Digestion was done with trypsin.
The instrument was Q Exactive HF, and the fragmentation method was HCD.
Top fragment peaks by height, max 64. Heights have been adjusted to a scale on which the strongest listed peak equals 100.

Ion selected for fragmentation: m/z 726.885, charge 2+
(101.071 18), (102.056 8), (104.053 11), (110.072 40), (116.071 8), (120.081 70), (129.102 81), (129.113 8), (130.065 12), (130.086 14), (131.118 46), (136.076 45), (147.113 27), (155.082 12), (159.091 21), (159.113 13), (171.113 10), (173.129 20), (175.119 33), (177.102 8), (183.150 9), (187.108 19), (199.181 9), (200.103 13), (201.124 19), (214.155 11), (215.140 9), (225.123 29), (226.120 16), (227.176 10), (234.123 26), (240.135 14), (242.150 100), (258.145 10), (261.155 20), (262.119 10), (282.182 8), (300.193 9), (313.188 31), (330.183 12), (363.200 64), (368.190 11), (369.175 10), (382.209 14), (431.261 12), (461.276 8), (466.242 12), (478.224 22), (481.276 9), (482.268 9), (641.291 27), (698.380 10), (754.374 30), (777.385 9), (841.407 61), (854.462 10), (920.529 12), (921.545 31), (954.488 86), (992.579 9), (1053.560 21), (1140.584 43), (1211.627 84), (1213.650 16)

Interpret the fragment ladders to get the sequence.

Neutral precursor mass: 1451.755 Da, from m/z 726.885 at charge 2+.

We read the y series from the C-terminus, starting from water plus a proton (19.018):
y1 175.119: +156.101 = R
y3 363.200: +188.081 = a gap consistent with G + M, or S + T
y4 478.224: +115.024 = D
y5 641.291: +163.067 = Y
y6 754.374: +113.083 = L/I
y7 841.407: +87.033 = S
y8 954.488: +113.081 = L/I
y9 1053.560: +99.072 = V
y10 1140.584: +87.024 = S
y11 1211.627: +71.043 = A
Gap between the last y ion and the whole peptide (MH+): 241.14 = a gap consistent with L/I + Q

b-ion series, N-terminus onward, starting at 1.007 (a proton):
b2 242.150: +241.143 = a gap consistent with L/I + Q
b3 313.188: +71.038 = A

These steps get as far as [241.143 Da]ASVLSLYD[188.081 Da]R, leaving the gaps open. I and L are not distinguished.

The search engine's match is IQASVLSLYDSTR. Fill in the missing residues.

Gap 241.143 -> IQ (241.143)
Gap 188.081 -> ST (188.080)
The whole peptide comes to 1451.762 Da, against 1451.755 measured.

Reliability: 0.99
Peak annotations:
ion	m/z
Q immonium	101.07
R immonium	129.11
Y immonium	136.08
int. SV-28	159.11
int. LS-28	173.13
y1	175.12
int. SV	187.11
int. QA	200.10
int. LS	201.12
a2	214.16
b2-17	225.12
int. ASV-18	240.14
b2	242.15
int. ASV	258.15
int. SVL-18	282.18
int. SVL	300.19
b3	313.19
y3	363.20
y6-17(2+)	369.18
b4-18	382.21
y4	478.22
b5-18	481.28
y5	641.29
y6	754.37
y7	841.41
y8	954.49
y9	1053.56
y10	1140.58
y11	1211.63